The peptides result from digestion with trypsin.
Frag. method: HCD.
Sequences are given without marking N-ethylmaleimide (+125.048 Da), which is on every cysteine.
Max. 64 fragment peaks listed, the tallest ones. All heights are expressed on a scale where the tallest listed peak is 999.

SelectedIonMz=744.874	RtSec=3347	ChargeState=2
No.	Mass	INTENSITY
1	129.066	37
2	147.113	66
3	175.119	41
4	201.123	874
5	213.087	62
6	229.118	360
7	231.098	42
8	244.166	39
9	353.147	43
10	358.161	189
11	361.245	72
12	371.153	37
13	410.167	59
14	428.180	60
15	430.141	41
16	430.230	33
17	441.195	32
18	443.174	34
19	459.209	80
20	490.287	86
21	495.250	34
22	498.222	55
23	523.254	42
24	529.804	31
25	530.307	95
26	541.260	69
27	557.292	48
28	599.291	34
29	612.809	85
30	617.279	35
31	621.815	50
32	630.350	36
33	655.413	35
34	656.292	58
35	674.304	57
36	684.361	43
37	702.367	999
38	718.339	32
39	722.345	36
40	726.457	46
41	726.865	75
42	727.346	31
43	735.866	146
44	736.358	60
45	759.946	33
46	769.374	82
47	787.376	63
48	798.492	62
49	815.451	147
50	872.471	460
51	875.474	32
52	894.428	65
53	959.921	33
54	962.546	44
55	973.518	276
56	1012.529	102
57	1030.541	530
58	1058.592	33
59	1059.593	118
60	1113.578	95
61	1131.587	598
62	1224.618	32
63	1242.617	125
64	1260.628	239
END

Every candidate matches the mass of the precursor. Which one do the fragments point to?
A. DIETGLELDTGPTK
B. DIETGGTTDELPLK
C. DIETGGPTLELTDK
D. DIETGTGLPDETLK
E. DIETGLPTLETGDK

Candidate D.

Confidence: 99%
Fragment ions: 147.113 (y1); 201.123 (a2); 213.087 (internal PD); 229.118 (b2); 231.098 (internal ET); 358.161 (b3); 361.245 (y3); 441.195 (b4-H2O); 443.174 (internal PDET); 459.209 (b4); 490.287 (y4); 498.222 (b5-H2O); 557.292 (y11-H2O^2); 617.279 (b6); 621.815 (y12-H2O^2); 656.292 (b7-H2O); 674.304 (b7); 684.361 (y6-H2O); 702.367 (y6); 735.866 (prec-H2O^2); 736.358 (prec-NH3^2); 769.374 (b8-H2O); 787.376 (b8); 815.451 (y7); 872.471 (y8); 973.518 (y9); 1012.529 (y10-H2O); 1030.541 (y10); 1113.578 (y11-H2O); 1131.587 (y11); 1242.617 (y12-H2O); 1260.628 (y12)